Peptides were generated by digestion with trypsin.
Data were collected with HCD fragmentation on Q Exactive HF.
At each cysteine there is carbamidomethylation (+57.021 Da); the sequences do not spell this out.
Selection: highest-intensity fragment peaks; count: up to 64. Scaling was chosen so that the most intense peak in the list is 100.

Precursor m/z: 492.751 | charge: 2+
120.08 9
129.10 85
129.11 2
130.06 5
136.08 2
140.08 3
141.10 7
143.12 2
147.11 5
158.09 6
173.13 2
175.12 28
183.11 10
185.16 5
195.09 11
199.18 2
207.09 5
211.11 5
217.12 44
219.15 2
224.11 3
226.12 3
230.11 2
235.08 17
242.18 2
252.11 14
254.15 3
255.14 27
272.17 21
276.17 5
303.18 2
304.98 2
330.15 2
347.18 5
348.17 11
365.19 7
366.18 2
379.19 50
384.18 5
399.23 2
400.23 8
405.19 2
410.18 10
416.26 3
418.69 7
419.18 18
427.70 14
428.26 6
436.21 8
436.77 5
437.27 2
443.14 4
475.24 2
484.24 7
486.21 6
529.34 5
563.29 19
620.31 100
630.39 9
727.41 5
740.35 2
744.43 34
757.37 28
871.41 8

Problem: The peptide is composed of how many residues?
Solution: The peptide has 8 residues.

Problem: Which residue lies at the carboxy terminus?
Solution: That is arginine (R).

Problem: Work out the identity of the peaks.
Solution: y5 (620.31); y6++ (379.19); y6 (757.37); y1 (175.12); y2-NH3 (255.14); y2 (272.17); y4 (563.29); int(NH) (252.11); y7-NH3++ (427.70); int(HG) (195.09); b3-NH3 (348.17); y7++ (436.21); y3 (400.23); y7 (871.41); p-NH3++ (484.24); b3 (365.19); y1-NH3 (158.09); int(HGYQ) (486.21); b2-NH3 (211.11); b3-H2O (347.18); int(QP) (226.12); int(NH-CO) (224.11); immonium R (129.11); b4-NH3 (405.19); immonium Y (136.08); y6-NH3 (740.35)

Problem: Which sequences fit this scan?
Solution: {"INHGYQPR": "99%"}

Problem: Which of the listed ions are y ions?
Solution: y1, y2, y3, y4, y5, y6 and y7.